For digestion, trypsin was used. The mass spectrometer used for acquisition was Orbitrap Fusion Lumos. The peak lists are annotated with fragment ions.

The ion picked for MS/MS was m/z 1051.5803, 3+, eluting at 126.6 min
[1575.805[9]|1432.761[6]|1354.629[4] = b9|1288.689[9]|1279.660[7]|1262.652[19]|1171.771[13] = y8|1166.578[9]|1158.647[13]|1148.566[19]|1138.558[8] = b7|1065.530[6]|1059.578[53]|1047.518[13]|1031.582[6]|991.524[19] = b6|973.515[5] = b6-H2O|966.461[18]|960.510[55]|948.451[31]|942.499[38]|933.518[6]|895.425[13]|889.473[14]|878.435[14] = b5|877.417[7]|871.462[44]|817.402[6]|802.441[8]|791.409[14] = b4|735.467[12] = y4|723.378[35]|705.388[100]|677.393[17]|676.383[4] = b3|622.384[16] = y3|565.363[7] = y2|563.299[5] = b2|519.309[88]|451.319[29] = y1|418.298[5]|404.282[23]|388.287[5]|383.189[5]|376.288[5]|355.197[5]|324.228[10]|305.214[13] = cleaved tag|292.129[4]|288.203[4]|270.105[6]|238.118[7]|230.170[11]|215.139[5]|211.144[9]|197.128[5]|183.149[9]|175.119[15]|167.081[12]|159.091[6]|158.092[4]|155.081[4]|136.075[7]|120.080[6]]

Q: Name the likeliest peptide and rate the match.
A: (tmtpro)-EELDSLM(ox)TDETIANVPILILGNK(tmtpro), secure, 99%

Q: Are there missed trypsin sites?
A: Zero missed sites.

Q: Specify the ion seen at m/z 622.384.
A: The ion at m/z 622.384 is y3, corresponding to the last 3 residues (GNK), charge 1+.

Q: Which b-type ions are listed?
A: b2, b3, b4, b5, b6, b7 and b9.